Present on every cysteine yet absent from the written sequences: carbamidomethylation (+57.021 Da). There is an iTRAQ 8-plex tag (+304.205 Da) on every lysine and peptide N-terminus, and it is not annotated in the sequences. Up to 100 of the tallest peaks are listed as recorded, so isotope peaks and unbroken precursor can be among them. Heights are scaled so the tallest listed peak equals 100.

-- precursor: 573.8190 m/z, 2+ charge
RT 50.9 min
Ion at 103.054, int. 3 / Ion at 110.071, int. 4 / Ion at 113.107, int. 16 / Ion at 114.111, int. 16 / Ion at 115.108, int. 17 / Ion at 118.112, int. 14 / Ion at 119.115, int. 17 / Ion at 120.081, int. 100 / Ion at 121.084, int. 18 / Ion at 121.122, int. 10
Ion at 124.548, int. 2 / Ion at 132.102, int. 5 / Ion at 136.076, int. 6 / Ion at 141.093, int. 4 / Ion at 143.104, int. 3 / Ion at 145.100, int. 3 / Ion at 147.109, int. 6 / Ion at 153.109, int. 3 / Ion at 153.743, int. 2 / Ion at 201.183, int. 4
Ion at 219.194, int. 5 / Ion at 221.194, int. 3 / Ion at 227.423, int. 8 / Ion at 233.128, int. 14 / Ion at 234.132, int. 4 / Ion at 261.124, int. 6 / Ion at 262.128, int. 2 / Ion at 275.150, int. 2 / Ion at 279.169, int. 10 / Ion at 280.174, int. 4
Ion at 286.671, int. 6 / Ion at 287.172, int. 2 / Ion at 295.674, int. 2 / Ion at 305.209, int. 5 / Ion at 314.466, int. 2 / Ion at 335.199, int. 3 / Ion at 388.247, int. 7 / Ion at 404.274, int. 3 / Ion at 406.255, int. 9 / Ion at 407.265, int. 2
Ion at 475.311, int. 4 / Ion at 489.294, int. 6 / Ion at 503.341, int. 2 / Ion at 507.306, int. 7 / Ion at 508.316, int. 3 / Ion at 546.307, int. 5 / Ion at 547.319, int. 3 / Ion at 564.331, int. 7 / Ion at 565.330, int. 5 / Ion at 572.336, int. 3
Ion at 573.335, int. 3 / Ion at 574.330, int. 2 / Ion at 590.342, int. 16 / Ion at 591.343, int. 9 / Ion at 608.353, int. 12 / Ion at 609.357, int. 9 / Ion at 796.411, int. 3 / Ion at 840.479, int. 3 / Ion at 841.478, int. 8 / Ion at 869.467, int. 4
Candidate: TTTPYFL, 90%
Chemical formula: C48[13C]7H83N10[15N]O15 | Calculated mass: 1145.6275 Da | Neutral mass: 1145.623 Da | Order taken from the database: P4-Y5
Peak identities:
132.102,y1
279.169,y2
406.255,b1
507.306,b2
608.353,b3
489.294,b2-H2O
590.342,b3-H2O
136.076,imm(Y)
305.209,tag ion
113.107,tag reporter
114.111,tag reporter
115.108,tag reporter
118.112,tag reporter
119.115,tag reporter
121.122,tag reporter
280.174,y2 13C
591.343,b3-H2O 13C
609.357,b3 13C

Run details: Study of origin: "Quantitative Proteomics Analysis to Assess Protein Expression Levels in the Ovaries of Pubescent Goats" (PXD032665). The analysed material came from Capra hircus. Conditions of this sample: strain: Anhui white goat; material: ovary; itraq mix: prepubertal and pubertal ovaries. The proteins were cleaved with trypsin. MS/MS acquired on Q Exactive HF.